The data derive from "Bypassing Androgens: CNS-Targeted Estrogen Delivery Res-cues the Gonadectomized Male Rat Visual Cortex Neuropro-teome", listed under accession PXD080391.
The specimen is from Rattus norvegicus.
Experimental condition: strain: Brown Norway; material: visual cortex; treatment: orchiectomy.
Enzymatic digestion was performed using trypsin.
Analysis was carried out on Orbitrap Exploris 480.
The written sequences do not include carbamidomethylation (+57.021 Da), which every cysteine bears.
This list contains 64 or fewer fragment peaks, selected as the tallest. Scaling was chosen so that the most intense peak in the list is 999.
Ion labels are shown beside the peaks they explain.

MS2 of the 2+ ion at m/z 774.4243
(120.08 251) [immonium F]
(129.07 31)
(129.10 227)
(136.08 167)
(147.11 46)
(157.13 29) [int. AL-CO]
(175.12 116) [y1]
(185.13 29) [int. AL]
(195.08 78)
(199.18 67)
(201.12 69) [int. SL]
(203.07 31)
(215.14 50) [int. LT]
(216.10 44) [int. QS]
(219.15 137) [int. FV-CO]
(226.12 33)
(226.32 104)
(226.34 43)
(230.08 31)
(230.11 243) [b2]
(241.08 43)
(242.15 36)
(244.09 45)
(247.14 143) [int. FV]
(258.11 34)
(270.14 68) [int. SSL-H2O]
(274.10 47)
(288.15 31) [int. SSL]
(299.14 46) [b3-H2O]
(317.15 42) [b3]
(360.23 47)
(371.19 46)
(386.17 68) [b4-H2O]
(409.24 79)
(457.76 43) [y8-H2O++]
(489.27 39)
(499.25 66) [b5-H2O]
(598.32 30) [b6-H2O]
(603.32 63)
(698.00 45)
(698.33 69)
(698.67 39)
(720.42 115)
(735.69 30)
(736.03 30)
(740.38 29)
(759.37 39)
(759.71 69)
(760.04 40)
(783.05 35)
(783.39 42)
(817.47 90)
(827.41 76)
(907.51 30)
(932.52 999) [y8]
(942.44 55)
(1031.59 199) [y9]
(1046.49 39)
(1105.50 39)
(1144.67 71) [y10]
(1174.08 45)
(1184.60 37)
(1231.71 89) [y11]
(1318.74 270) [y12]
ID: TQSSLVPALTEFVR, good
PTMs: none; Calculated monoisotopic mass: 1546.8355 Da; Mass error: -0.9 ppm; Explained intensity: 57%; Backbone bonds with an ion: 6 of 13; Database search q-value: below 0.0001; Protein: Protein CutA (Cuta, Q6MGD0); Measured neutral mass: 1546.834 Da